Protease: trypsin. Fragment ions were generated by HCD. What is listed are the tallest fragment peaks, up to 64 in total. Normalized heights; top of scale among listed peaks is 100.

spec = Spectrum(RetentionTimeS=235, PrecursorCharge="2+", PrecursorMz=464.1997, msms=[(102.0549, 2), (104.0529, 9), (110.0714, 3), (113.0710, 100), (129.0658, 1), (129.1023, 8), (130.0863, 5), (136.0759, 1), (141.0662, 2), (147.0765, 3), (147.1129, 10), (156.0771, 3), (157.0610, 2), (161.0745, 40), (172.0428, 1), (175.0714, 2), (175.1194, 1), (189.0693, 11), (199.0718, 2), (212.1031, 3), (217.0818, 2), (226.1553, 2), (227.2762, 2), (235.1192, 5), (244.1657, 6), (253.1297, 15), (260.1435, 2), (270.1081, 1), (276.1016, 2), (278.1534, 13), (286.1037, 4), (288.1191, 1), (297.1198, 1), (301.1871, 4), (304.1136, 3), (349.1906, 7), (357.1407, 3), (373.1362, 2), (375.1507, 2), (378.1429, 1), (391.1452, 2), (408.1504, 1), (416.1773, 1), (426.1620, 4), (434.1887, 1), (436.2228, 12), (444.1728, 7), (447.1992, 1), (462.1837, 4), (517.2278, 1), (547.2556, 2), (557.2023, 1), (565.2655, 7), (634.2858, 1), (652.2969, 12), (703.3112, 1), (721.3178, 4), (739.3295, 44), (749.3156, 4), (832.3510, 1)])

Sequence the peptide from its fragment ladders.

Precursor m/z 464.1997 at 2+ works out to 926.385 Da neutral mass.

We read the y series from the C-terminus, starting from water plus a proton (19.018):
y1 147.1129: +128.0951 = K
y2 278.1534: +131.0405 = M
y3 349.1906: +71.0372 = A
y4 436.2228: +87.0322 = S
y5 565.2655: +129.0427 = E
y6 652.2969: +87.0314 = S
y7 739.3295: +87.0326 = S
What remains between the final y ion and the whole peptide (MH+)? 188.06 = a gap, perhaps G + M, or S + T

Take a proton (1.007) as the start and read the b series from the N-terminus:
b2 189.0693: +188.0620 = a gap, perhaps G + M, or S + T
b3 276.1016: +87.0323 = S

Together the steps give <188.0620>SSESAMK, with each open stretch written as its mass.

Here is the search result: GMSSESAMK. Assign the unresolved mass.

GM accounts for the 188.0620 gap (calc. 188.062).
The whole peptide comes to 926.384 Da, against 926.385 measured.

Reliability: almost certain
Ion assignments:
ion	m/z
imm(E)	102.0549
imm(M)	104.0529
y1-H2O	129.1023
y1-NH3	130.0863
int. SS-CO	147.0765
y1	147.1129
int. SS-H2O	157.0610
a2	161.0745
int. SS	175.0714
b2	189.0693
int. SE-H2O	199.0718
int. SE	217.0818
y2-H2O	260.1435
int. ESA-H2O	270.1081
b3	276.1016
y2	278.1534
int. SSE-H2O	286.1037
int. ESA	288.1191
int. SSE	304.1136
y3	349.1906
int. SESA	375.1507
int. SSES	391.1452
y4	436.2228
y5-H2O	547.2556
y5	565.2655
y6-H2O	634.2858
y6	652.2969
y7-H2O	721.3178
y7	739.3295